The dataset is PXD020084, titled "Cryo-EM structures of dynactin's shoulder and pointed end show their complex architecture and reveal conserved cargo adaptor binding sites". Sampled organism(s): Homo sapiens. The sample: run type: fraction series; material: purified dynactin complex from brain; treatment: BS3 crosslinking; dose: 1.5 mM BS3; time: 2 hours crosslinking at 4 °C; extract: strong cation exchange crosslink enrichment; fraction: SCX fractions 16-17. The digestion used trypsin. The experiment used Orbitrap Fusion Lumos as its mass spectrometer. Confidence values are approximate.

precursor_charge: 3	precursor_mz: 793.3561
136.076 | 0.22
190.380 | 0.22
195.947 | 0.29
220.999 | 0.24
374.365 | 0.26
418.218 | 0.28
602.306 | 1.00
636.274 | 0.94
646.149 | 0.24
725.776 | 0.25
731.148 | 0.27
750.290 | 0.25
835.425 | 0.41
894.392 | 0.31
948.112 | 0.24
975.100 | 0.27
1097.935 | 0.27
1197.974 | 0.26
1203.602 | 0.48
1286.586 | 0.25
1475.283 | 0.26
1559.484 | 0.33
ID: GSDYSWSYQTPPSSPSSSSSRK
ID confidence: uncertain, 60%
Measured neutral mass: 2377.046 Da
Fragment assignments:
136.076: imm. Y
418.218: y8 2+
602.306: y12 2+
835.425: y8
1203.602: y12